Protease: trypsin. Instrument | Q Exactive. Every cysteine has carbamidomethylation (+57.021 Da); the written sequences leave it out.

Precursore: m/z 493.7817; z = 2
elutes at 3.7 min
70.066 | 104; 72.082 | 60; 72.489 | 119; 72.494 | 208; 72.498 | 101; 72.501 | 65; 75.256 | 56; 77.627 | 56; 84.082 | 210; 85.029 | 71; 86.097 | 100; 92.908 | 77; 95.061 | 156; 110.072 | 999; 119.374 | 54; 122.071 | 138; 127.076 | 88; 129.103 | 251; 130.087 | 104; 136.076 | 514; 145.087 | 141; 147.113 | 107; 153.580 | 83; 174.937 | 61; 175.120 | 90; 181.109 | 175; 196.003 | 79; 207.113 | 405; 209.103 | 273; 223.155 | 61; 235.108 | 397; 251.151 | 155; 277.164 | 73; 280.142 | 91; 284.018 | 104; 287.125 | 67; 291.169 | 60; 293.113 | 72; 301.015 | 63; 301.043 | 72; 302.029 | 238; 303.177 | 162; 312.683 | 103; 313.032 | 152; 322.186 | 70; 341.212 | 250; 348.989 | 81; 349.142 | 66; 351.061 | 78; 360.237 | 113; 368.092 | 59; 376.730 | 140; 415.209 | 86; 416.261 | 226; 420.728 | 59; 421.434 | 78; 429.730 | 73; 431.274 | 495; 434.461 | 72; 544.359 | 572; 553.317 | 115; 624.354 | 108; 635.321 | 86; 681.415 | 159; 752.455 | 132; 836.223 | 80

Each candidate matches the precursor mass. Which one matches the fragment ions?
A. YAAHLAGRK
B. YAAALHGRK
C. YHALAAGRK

A

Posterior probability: 99%
Peaks accounted for: 84.082 [K-NH3 immonium] | 86.097 [L/I immonium] | 110.072 [H immonium] | 129.103 [y1-H2O] | 130.087 [y1-NH3] | 136.076 [Y immonium] | 147.113 [y1] | 181.109 [int. AH-CO] | 207.113 [a2] | 209.103 [int. AH] | 223.155 [int. HL-CO] | 235.108 [b2] | 251.151 [int. HL] | 280.142 [int. AAH] | 322.186 [int. AHL] | 341.212 [y6^2] | 360.237 [y3] | 376.730 [y7^2] | 420.728 [b8^2] | 431.274 [y4] | 544.359 [y5] | 681.415 [y6] | 752.455 [y7]